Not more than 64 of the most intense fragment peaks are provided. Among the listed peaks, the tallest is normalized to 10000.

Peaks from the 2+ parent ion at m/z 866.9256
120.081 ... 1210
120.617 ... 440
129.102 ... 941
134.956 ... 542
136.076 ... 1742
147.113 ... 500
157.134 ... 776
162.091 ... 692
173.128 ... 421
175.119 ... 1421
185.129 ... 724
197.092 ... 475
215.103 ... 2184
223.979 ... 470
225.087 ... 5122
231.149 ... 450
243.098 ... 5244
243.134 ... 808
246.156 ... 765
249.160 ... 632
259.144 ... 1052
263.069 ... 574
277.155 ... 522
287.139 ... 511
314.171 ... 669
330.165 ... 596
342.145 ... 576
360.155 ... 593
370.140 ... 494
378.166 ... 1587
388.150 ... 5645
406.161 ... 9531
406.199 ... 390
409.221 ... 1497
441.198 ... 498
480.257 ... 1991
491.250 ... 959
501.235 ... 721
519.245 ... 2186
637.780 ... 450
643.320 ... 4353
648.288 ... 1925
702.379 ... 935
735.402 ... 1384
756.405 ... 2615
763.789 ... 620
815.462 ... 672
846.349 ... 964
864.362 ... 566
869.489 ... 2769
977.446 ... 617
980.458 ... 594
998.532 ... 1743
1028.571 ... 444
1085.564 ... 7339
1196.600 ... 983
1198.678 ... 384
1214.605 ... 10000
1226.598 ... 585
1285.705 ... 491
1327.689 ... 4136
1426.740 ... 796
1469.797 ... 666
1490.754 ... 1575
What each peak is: 175.119 -> y1+ +R; 246.156 -> y2+ +A; 409.221 -> y3+ +Y; 480.257 -> y4+ +A; 643.320 -> y5+ +Y; 756.405 -> y6+ +I; 869.489 -> y7+ +L; 998.532 -> y8+ +E; 1085.564 -> y9+ +S; 1214.605 -> y10+ +E; 1327.689 -> y11+ +I; 1490.754 -> y12+ +Y; 243.098 -> b2+ +[+26.0157]-ES; 406.161 -> b3+ +Y; 519.245 -> b4+ +I; 648.288 -> b5+ +E; 864.362 -> b7+ +SE; 977.446 -> b8+ +L; 1196.600 -> y10-H2O+; 225.087 -> b2-H2O+; 388.150 -> b3-H2O+; 501.235 -> b4-H2O+; 846.349 -> b7-H2O+; 215.103 -> a2+; 378.166 -> a3+; 491.250 -> a4+; 243.134 -> internal IE; 249.160 -> internal YI-CO; 277.155 -> internal YI; 330.165 -> internal IES; 406.199 -> internal YIE; 136.076 -> Y immonium
Likeliest peptide: [+26.0157]-ESYIESELIYAYAR
Estimated confidence: strong
Not ruled out: nothing close
Mods: an acetaldehyde adduct on the N-terminus | Theoretical neutral mass: 1731.8356 Da | Error: +0.6 ppm | Intensity explained: 80% | Backbone bonds with an ion: 12 of 13 | Protein match: Clathrin heavy chain (Chc, P29742) | Observed mass: 1731.837 Da | Order not shown by the fragments: E1-S2

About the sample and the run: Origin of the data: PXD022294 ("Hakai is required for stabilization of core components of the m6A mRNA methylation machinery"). The analysed material came from Drosophila melanogaster. Sample details: strain: S2R+; material: cells; genotype: control knockdown (lacZ dsRNA). Cleaved with trypsin. Which instrument and fragmentation? Q Exactive Plus and HCD.